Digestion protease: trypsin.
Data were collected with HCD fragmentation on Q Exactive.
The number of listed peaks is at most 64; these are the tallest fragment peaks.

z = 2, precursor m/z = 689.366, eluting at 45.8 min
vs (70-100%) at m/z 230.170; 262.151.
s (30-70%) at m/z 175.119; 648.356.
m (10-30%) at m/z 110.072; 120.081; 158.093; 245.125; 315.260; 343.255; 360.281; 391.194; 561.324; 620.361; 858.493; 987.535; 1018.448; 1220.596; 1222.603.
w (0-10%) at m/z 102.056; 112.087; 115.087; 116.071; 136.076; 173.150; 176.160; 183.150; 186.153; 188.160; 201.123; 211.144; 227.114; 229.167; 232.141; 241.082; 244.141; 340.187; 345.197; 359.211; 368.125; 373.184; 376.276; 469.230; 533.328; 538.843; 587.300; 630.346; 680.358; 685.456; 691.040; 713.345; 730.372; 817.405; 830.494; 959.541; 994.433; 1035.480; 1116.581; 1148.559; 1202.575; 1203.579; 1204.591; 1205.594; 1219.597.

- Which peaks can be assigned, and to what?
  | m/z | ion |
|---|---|
| 175.12 | y1 +R |
| 262.15 | y2 +S |
| 391.19 | y3 +E |
| 730.37 | y6 +PLE |
| 817.41 | y7 +S |
| 1035.48 | y8 +W(+31.99) |
| 343.26 | b1 +(+229.16)-I |
| 561.32 | b2 +W(+31.99) |
| 648.36 | b3 +S |
| 858.49 | b5 +PL |
| 987.54 | b6 +E |
| 1116.58 | b7 +E |
| 158.09 | y1-NH3 |
| 244.14 | y2-H2O |
| 245.13 | y2-NH3 |
| 373.18 | y3-H2O |
| 713.35 | y6-NH3 |
| 1018.45 | y8-NH3 |
| 630.35 | b3-H2O |
| 315.26 | a1 |
| 533.33 | a2 |
| 620.36 | a3 |
| 830.49 | a5 |
| 959.54 | a6 |
| 680.36 | precursor-H2O++ |
| 183.15 | int(PL-CO) |
| 211.14 | int(PL) |
| 340.19 | int(PLE) |
| 469.23 | int(PLEE) |
| 102.06 | immonium E |
| 112.09 | immonium R-NH3 |
| 230.17 | intact tag |

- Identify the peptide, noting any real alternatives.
  (+229.16)-IW(+31.99)SPLEESR, highly likely, 90%

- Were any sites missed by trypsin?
  None present.

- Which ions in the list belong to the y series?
  y1, y2, y3, y6, y7 and y8.

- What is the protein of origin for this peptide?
  DDB1- and CUL4-associated factor 6 (Dcaf6, Q9DC22), residues 803 to 811.

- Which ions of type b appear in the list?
  b1, b2, b3, b5, b6 and b7.